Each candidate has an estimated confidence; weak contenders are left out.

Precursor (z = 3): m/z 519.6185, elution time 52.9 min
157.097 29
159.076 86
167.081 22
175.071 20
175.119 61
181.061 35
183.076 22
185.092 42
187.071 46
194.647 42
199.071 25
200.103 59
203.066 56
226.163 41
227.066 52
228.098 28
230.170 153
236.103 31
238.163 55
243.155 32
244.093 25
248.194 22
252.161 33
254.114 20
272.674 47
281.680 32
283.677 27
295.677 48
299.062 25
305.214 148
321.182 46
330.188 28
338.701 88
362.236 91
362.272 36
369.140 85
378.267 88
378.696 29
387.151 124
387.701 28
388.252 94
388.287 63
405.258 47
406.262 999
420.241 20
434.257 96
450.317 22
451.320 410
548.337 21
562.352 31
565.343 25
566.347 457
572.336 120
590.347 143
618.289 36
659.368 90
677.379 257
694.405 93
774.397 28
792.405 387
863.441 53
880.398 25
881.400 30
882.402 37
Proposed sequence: (+304.21)-TPSSDAQDK(+304.21)
Probability: 99%
Modifications: a TMTpro tag on the N-terminus and a TMTpro tag on K9
Monoisotopic mass: 1555.8339 Da
Precursor mass error: -0.1 ppm
Intensity explained: 71%
Bond coverage: 7 of 8
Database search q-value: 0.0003
Protein: Translin-associated protein X (TSNAX, Q99598)
Precursor neutral mass: 1555.834 Da
Order taken from the database: P2-S3
Labelled peaks: 451.32 y1, 226.16 y1++, 566.35 y2, 283.68 y2++, 694.41 y3, 406.26 b1, 590.35 b3, 677.38 b4, 792.41 b5, 863.44 b6, 548.34 y2-H2O, 338.70 y3-H2O++, 572.34 b3-H2O, 659.37 b4-H2O, 774.40 b5-H2O, 378.27 a1, 562.35 a3, 157.10 internal-PS-CO, 159.08 internal-DA-CO, 167.08 internal-PS-H2O, 175.07 internal-SS, 185.09 internal-PS, 187.07 internal-DA, 200.10 internal-AQ, 203.07 internal-SD, 244.09 internal-QD, 387.15 internal-PSSD, 305.21 cleaved tag

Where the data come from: The specimen is from Homo sapiens. The proteins had been digested by trypsin. Peptides were fragmented with HCD and the spectra were recorded on Orbitrap Exploris 480.